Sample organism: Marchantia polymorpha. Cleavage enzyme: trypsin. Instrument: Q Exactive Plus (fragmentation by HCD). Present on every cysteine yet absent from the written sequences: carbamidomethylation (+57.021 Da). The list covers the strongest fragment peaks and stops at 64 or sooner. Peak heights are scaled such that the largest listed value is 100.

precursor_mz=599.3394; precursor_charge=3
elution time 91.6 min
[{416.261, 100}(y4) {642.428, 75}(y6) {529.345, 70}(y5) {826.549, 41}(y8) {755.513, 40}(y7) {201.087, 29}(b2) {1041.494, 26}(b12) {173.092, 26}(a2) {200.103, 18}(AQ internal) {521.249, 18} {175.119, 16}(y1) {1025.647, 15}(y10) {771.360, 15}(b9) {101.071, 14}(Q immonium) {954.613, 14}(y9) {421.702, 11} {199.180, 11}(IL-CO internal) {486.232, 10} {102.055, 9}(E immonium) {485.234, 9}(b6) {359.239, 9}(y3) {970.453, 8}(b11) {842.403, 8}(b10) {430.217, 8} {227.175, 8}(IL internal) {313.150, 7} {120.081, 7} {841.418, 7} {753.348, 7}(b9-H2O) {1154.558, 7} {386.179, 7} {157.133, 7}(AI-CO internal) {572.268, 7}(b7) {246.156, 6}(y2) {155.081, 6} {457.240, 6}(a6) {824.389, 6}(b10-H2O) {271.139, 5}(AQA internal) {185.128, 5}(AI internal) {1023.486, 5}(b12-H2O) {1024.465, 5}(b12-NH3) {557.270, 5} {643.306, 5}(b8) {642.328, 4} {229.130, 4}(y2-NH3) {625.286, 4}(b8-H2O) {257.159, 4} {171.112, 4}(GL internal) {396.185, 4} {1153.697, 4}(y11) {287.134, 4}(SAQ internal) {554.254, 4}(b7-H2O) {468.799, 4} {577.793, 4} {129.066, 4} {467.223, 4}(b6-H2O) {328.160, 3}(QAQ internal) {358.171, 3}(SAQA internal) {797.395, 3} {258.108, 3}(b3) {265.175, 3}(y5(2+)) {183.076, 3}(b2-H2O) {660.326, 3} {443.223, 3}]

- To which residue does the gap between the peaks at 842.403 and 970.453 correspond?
  Here the gap is 128.050, a match for glutamine (Q) with its residue mass of 128.059.

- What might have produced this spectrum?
  AEGGGLSAQAQAILLGIAR
Reliability: confident, 99%

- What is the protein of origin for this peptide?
  Small ribosomal subunit protein uS9c (AXG93_4012s1340, A0A176VLC2), residues 162 to 180.

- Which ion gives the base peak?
  You are looking at y4 at m/z 416.261, which corresponds to the last 4 residues (GIAR), charge 1+.

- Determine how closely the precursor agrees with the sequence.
  The theoretical value, m/z 599.3390, yields a relative error of +0.7 ppm.